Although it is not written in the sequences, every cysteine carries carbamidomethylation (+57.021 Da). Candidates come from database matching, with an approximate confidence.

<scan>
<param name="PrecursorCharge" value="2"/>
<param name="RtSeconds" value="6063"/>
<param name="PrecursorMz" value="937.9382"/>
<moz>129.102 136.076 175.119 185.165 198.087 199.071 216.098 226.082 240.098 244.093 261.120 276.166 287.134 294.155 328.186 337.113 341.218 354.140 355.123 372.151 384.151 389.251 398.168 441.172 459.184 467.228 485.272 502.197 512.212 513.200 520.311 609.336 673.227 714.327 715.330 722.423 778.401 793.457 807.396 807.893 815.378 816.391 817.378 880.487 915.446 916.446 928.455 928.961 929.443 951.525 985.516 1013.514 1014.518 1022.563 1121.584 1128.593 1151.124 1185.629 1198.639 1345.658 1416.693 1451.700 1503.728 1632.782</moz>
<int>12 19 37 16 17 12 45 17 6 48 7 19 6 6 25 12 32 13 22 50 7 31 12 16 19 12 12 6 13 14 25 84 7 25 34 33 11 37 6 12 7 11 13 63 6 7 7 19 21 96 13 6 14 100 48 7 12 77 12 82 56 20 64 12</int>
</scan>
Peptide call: NEQSACYAASAIGYLTR
Confidence: 99%
Elemental formula: C79H123N23O28S | Calculated mass: 1873.8629 Da | Error: -0.5 ppm | Intensity explained: 67% | Species: Nematostella vectensis | Observed mass: 1873.862 Da | Order not fixed by the main ion series: N1-E2, G13-Y14
Peaks accounted for: 175.12 -> y1+; 276.17 -> y2+; 389.25 -> y3+; 609.34 -> y5+; 722.42 -> y6+; 793.46 -> y7+; 880.49 -> y8+; 951.53 -> y9+; 1022.56 -> y10+; 1185.63 -> y11+; 1345.66 -> y12+; 1416.69 -> y13+; 1503.73 -> y14+; 816.39 -> y15++; 244.09 -> b2+; 372.15 -> b3+; 459.18 -> b4+; 807.40 -> y15-H2O++; 226.08 -> b2-H2O+; 354.14 -> b3-H2O+; 355.12 -> b3-NH3+; 441.17 -> b4-H2O+; 512.21 -> b5-H2O+; 513.20 -> b5-NH3+; 673.23 -> b6-NH3+; 216.10 -> a2+; 287.13 -> int(QSA); 136.08 -> immonium Y

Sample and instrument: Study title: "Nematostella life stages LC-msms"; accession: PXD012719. Source organism: Nematostella vectensis. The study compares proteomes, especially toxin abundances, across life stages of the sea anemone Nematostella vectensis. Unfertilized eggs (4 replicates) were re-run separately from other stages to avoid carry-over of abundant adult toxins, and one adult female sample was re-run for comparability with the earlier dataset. Proteolytic enzyme: trypsin. Acquired on Q Exactive with HCD.